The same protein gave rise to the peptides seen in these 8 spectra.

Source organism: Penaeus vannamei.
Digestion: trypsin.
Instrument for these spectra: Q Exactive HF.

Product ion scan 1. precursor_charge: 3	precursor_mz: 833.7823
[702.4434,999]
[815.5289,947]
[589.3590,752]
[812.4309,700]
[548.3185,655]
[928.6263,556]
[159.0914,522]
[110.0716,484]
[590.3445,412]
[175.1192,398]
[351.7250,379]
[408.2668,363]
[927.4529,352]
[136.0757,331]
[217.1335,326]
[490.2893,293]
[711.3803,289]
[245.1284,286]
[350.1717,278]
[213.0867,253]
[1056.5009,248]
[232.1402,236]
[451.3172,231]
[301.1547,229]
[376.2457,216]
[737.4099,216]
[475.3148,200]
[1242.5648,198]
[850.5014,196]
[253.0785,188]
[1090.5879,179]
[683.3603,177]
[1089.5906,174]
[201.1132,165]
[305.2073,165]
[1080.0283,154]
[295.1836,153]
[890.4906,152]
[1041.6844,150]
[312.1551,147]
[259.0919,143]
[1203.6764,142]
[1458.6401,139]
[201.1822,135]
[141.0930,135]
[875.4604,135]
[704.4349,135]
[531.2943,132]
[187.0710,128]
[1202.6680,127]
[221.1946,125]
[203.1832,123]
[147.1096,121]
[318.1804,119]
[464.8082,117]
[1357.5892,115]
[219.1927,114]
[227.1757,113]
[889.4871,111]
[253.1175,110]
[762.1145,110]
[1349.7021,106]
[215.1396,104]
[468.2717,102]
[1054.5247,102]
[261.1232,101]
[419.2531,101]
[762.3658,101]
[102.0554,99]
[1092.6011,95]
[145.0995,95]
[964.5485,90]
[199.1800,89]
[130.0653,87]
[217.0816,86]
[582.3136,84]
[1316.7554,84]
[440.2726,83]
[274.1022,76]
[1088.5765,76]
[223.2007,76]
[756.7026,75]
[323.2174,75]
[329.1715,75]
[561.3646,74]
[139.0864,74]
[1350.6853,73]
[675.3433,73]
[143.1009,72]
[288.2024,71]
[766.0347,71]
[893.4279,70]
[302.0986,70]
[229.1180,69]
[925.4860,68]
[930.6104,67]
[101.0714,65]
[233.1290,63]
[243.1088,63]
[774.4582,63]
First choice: [+304.2054]-NAVILLITDGEEN[+0.9840]TYPYIR
Posterior probability: 99%
Also possible: none
Assigned peaks:
102.0554  imm(E)
136.0757  imm(Y)
175.1192  y(1)
274.1022  int TDG
288.2024  y(2)
302.0986  int DGE
419.2531  b(1)
490.2893  b(2)
531.2943  y(4)-NH3
548.3185  y(4)
561.3646  a(3)
589.3590  b(3)
702.4434  b(4)
711.3803  y(5)
812.4309  y(6)
815.5289  b(5)
927.4529  y(7)
1041.6844  b(7)
1056.5009  y(8)
1242.5648  y(10)
1357.5892  y(11)
1458.6401  y(12)

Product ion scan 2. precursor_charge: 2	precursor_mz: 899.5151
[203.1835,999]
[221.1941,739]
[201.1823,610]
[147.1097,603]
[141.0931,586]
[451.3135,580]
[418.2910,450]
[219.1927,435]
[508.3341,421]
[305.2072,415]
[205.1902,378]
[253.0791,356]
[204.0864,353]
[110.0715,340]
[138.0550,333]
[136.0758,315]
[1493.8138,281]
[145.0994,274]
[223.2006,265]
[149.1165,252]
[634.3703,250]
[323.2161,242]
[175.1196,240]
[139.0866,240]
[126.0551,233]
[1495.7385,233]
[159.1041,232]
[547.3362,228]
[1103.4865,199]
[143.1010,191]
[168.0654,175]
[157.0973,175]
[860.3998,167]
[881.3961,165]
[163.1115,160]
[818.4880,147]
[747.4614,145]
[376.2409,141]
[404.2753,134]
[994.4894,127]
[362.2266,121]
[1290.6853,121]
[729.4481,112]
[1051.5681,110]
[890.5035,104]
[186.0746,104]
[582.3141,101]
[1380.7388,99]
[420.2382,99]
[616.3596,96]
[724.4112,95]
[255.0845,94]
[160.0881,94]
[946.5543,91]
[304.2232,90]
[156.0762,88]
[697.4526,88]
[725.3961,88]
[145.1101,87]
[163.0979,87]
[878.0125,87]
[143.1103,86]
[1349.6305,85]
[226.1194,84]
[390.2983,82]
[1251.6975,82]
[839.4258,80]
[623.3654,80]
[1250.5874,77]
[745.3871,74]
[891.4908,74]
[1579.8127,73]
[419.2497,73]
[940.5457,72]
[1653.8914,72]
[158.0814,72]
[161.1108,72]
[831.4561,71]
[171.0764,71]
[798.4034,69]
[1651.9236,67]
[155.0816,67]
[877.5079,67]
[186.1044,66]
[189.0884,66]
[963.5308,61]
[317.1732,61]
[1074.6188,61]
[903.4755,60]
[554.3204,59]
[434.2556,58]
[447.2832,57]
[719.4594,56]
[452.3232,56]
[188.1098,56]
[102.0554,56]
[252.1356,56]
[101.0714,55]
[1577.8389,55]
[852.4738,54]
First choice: [+304.2054]-LESIAQQTDGK[+304.2054]
Posterior probability: 99%
Also possible: none
Assigned peaks:
101.0714  imm(Q)
102.0554  imm(E)
390.2983  a(1)
418.2910  b(1)
451.3135  y(1)
508.3341  y(2)
547.3362  b(2)
616.3596  b(3)-H2O
623.3654  y(3)
634.3703  b(3)
719.4594  a(4)
724.4112  y(4)
729.4481  b(4)-H2O
747.4614  b(4)
818.4880  b(5)
852.4738  y(5)
890.5035  prec-H2O 2+
946.5543  b(6)
1051.5681  y(7)
1074.6188  b(7)
1251.6975  y(9)
1290.6853  b(9)
1380.7388  y(10)

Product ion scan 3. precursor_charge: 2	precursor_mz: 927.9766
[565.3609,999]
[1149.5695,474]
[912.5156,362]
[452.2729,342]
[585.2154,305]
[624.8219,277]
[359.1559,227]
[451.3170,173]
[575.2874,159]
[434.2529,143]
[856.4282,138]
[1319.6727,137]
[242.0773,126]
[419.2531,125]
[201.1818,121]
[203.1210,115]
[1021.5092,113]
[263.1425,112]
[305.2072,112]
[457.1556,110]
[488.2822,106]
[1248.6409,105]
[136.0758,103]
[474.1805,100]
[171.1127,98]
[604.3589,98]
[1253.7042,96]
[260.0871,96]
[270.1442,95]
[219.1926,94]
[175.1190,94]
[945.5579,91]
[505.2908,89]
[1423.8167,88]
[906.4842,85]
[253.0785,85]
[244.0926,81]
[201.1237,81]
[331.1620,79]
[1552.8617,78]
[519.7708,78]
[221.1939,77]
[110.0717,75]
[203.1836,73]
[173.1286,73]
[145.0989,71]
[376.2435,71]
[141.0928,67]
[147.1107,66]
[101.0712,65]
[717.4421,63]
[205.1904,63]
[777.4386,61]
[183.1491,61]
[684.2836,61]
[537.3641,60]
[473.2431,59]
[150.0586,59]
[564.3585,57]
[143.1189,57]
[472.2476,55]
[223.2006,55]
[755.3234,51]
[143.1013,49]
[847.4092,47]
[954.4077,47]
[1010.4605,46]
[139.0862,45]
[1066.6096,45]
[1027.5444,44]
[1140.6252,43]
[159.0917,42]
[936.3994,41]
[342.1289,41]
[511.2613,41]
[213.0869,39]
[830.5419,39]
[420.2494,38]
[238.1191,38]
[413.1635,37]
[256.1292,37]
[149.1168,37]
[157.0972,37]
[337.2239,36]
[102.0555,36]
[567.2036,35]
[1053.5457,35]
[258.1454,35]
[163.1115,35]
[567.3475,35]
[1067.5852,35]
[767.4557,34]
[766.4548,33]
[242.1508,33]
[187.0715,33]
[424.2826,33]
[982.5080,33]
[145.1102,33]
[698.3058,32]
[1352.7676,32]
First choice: [+304.2054]-FIPDEDQVAVSSLM
Posterior probability: 99%
Also possible: none
Assigned peaks:
101.0712  imm(Q)
102.0555  imm(E)
150.0586  y(1)
258.1454  int AVS
263.1425  y(2)
342.1289  int PDE
424.2826  a(1)
452.2729  b(1)
457.1556  int PDED
537.3641  a(2)
565.3609  b(2)
585.2154  int PDEDQ
684.2836  int PDEDQV
777.4386  b(4)
906.4842  b(5)
1021.5092  b(6)
1149.5695  b(7)
1248.6409  b(8)
1319.6727  b(9)

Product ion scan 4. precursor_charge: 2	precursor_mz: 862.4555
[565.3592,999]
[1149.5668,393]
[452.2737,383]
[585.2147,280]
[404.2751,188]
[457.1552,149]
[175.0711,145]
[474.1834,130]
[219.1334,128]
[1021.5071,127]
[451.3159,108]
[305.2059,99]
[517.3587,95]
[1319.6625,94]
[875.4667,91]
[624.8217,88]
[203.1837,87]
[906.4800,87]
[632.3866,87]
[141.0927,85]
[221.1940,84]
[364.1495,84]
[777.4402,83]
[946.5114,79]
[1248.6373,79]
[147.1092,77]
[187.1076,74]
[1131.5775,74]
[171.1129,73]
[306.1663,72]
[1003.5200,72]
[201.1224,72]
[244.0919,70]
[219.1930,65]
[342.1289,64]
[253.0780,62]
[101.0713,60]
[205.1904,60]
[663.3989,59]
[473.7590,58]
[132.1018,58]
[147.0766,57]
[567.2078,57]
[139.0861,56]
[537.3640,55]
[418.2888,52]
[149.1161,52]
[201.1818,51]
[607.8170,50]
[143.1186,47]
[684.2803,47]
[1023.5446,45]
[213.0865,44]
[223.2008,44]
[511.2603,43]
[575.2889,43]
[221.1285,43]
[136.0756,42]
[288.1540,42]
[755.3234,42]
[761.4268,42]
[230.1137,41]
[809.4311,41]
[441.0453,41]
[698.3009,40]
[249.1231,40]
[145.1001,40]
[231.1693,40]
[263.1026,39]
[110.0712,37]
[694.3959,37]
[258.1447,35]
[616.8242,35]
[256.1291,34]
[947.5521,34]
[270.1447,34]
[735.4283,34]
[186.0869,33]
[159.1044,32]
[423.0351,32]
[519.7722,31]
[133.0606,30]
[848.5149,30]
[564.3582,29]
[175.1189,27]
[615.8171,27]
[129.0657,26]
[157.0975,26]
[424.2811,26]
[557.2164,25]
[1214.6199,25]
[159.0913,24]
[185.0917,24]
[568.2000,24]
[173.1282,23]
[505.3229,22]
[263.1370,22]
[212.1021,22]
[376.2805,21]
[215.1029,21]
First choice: [+304.2054]-FIPDEDQVAVSSL
Posterior probability: 99%
Also possible: none
Assigned peaks:
101.0713  imm(Q)
132.1018  y(1)
201.1224  y(2)-H2O
219.1334  y(2)
258.1447  int AVS
288.1540  y(3)-H2O
306.1663  y(3)
342.1289  int PDE
424.2811  a(1)
452.2737  b(1)
457.1552  int PDED
537.3640  a(2)
565.3592  b(2)
585.2147  int PDEDQ
684.2803  int PDEDQV
777.4402  b(4)
906.4800  b(5)
1021.5071  b(6)
1131.5775  b(7)-H2O
1149.5668  b(7)
1248.6373  b(8)
1319.6625  b(9)

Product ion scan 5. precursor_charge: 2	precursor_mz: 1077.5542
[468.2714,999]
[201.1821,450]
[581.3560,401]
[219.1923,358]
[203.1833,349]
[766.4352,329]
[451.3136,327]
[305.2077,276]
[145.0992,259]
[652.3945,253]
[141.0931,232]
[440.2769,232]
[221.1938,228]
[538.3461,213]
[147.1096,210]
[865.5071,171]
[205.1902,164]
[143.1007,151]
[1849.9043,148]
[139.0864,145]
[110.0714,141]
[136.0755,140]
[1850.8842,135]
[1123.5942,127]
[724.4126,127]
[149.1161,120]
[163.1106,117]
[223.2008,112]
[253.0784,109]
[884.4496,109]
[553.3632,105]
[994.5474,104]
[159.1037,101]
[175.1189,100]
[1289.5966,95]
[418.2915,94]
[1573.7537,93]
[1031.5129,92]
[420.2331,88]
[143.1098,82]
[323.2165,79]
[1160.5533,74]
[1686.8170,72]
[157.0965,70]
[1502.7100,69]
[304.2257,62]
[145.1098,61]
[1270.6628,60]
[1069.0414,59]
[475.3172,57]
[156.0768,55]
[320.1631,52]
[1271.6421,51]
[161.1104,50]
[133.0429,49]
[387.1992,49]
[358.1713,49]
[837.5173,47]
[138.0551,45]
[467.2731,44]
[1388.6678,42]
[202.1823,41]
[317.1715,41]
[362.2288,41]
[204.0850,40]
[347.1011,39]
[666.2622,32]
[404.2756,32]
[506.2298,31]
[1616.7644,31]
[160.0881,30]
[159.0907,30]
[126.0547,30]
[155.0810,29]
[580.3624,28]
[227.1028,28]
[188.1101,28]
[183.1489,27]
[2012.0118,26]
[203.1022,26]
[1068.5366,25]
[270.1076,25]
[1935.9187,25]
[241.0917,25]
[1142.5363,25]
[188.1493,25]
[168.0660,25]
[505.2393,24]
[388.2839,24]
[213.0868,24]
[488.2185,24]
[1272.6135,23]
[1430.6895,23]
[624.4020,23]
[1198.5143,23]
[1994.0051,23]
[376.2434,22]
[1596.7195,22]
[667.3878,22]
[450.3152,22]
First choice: [+304.2054]-YIANVEEFC[+57.0215]GESK[+304.2054]
Posterior probability: 99%
Also possible: none
Assigned peaks:
133.0429  imm(C(cam))
136.0755  imm(Y)
347.1011  int C[+57.0215]GE
440.2769  a(1)
451.3136  y(1)
468.2714  b(1)
538.3461  y(2)
553.3632  a(2)
581.3560  b(2)
624.4020  a(3)
652.3945  b(3)
667.3878  y(3)
724.4126  y(4)
766.4352  b(4)
837.5173  a(5)
865.5071  b(5)
884.4496  y(5)
994.5474  b(6)
1031.5129  y(6)
1068.5366  prec-H2O 2+
1069.0414  prec-NH3 2+
1123.5942  b(7)
1142.5363  y(7)-H2O
1160.5533  y(7)
1270.6628  b(8)
1289.5966  y(8)
1388.6678  y(9)
1430.6895  b(9)
1502.7100  y(10)
1573.7537  y(11)
1616.7644  b(11)
1686.8170  y(12)

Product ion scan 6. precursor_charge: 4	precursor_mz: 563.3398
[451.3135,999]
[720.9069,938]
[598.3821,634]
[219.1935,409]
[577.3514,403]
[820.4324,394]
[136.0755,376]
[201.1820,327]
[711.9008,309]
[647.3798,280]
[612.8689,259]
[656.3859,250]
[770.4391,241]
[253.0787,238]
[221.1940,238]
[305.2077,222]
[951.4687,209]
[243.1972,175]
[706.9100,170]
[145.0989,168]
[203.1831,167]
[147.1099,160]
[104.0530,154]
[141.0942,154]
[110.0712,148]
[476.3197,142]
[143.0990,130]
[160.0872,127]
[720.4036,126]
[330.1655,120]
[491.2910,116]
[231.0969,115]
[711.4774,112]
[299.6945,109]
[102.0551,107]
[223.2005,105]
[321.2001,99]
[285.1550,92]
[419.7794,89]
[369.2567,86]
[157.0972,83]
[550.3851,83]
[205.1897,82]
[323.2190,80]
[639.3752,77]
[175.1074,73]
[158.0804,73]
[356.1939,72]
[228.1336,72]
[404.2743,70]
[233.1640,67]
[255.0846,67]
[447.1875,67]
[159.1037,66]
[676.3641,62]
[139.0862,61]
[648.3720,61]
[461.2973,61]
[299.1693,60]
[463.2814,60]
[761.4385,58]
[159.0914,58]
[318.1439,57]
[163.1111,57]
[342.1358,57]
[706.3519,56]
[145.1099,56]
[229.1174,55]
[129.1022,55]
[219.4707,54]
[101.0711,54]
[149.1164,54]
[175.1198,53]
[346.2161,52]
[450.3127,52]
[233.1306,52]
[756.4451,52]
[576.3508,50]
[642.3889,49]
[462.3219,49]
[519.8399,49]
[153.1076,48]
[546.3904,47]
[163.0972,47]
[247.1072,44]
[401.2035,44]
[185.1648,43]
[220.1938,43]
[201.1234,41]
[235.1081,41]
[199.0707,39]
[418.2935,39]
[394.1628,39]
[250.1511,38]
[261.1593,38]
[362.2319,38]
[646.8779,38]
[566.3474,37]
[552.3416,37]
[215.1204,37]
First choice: [+304.2054]-K[+304.2054]TISDASEVLFK[+304.2054]
Posterior probability: 99%
Also possible: none
Assigned peaks:
102.0551  imm(E)
299.6945  y(2) 2+
305.2077  tag ion
369.2567  b(1) 2+
419.7794  b(2) 2+
451.3135  y(1)
476.3197  b(3) 2+
519.8399  b(4) 2+
577.3514  b(5) 2+
598.3821  y(2)
612.8689  b(6) 2+
647.3798  b(7)-H2O 2+
656.3859  b(7) 2+
711.9008  b(8)-H2O 2+
720.9069  b(8) 2+
761.4385  b(9)-H2O 2+
770.4391  b(9) 2+

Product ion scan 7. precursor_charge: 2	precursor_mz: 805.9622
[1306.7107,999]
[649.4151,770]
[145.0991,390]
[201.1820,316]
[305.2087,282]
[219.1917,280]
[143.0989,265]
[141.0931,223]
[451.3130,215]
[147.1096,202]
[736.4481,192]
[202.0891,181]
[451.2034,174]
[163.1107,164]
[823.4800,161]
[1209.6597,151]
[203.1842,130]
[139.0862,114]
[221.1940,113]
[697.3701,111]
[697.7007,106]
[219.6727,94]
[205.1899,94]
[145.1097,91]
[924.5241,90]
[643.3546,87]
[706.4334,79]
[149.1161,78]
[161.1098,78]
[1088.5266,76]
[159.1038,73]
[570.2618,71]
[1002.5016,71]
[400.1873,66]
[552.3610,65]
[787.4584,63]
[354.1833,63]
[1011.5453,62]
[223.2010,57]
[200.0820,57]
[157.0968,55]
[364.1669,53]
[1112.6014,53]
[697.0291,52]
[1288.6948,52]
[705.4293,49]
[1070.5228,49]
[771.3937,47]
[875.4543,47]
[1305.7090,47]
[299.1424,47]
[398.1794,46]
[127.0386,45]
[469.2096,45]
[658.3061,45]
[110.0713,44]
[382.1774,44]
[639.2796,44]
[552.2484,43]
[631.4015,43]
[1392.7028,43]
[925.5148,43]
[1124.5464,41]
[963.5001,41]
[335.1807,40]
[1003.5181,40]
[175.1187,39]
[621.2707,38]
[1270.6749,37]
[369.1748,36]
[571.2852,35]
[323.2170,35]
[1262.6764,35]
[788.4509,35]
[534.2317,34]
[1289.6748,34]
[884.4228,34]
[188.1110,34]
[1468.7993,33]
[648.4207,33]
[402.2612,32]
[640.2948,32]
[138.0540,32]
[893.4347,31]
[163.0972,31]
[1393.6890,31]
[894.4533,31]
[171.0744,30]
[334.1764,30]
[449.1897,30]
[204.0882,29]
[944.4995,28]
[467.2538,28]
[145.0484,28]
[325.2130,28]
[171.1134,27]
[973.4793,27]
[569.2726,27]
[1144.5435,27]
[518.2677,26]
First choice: [+304.2054]-PPTSTSSPTK[+304.2054]
Posterior probability: 99%
Also possible: none
Assigned peaks:
305.2087  tag ion
402.2612  b(1)
451.3130  y(1)
552.3610  y(2)
631.4015  y(3)-H2O
649.4151  y(3)
736.4481  y(4)
788.4509  b(5)
823.4800  y(5)
875.4543  b(6)
924.5241  y(6)
944.4995  b(7)-H2O
1011.5453  y(7)
1112.6014  y(8)
1209.6597  y(9)

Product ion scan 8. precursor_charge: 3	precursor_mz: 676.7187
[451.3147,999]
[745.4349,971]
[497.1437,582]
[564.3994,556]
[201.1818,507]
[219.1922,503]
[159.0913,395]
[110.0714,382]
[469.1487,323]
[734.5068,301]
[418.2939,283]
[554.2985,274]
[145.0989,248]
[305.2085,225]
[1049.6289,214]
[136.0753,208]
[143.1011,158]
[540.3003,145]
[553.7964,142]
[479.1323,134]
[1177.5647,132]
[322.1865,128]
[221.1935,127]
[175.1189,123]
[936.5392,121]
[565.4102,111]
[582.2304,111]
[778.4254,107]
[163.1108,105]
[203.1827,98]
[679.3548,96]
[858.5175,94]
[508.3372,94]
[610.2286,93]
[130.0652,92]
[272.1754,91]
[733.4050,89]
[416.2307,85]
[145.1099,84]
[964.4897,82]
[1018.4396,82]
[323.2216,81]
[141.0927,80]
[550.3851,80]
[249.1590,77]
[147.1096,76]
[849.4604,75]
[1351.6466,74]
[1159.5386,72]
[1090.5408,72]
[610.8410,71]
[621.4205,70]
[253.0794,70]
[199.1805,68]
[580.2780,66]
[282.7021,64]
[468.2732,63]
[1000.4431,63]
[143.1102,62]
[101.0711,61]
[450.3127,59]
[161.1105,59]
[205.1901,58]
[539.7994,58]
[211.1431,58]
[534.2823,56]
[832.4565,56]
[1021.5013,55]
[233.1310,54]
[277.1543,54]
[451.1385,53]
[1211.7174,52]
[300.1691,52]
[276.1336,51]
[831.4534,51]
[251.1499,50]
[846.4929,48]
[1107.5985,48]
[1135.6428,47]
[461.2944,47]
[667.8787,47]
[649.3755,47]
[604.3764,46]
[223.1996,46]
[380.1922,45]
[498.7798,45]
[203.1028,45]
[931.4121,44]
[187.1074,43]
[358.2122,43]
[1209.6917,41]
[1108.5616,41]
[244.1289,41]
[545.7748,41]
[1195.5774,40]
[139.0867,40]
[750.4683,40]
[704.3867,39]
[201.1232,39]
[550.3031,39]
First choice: WILHEVADGSSVGIIK[+304.2054]
Posterior probability: 99%
Also possible: none
Assigned peaks:
110.0714  imm(H)
159.0913  imm(W)
244.1289  int SVG
272.1754  a(2)
282.7021  y(2) 2+
300.1691  b(2)
380.1922  int LHE
416.2307  b(7)-H2O 2+
451.3147  y(1)
545.7748  b(10)-H2O 2+
550.3031  b(4)
564.3994  y(2)
679.3548  b(5)
734.5068  y(4)
778.4254  b(6)
831.4534  b(7)-H2O
849.4604  b(7)
964.4897  b(8)
1021.5013  b(9)
1090.5408  b(10)-H2O
1108.5616  b(10)
1177.5647  b(11)-H2O
1195.5774  b(11)
1351.6466  b(13)

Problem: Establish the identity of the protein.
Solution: VWFA domain-containing protein (C7M84_015310, A0A423SR26).

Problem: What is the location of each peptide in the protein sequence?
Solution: KTISDASEVLFK (47-58), FIPDEDQVAVSSL (223-235), FIPDEDQVAVSSLM (223-236), YIANVEEFCGESK (240-252), PPTSTSSPTK (287-296), WILHEVADGSSVGIIK (333-348), NAVILLITDGEENTYPYIR (402-420), LESIAQQTDGK (446-456).

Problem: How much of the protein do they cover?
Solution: 10%, that is 95 of 937 residues.